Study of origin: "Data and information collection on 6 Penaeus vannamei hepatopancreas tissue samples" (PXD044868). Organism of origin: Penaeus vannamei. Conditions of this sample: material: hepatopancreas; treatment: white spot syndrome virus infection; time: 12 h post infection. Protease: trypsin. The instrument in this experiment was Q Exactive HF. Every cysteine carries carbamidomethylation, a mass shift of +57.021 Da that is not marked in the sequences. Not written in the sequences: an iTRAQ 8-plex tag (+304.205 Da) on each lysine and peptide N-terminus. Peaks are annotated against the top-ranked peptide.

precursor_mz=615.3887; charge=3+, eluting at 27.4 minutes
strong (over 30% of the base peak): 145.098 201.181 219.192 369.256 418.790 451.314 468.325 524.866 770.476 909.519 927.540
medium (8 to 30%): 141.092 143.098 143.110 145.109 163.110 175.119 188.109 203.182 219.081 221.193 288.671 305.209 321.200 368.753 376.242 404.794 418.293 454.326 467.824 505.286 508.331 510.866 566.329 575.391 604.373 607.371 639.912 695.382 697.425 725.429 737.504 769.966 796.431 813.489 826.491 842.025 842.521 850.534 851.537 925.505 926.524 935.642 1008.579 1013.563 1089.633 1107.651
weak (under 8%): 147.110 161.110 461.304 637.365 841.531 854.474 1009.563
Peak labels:
- intact tag, 305.209
- b1²⁺, 369.256
- b2²⁺, 418.790
- y1, 451.314
- b3²⁺, 468.325
- b4²⁺, 524.866
- b5²⁺, 575.391
- b6²⁺, 639.912
- y3, 695.382
- b7²⁺, 697.425
- b1, 737.504
- y4, 796.431
- y5, 909.519
- b3, 935.642
- y6, 1008.579
- y7-H2O, 1089.633
- y7, 1107.651
Best candidate: KVVITEDK [near certain, 99%]
Modified residues: only the fixed ones
Molecular formula: C62[13C]21H146N19[15N]3O23
Monoisotopic mass: 1843.1547 Da
Intensity explained: 39%
Bond coverage: 7 of 7
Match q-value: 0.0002
Source protein: Asparagine--tRNA ligase, cytoplasmic (C7M84_014166, A0A423SUA7)
Order taken from the database: none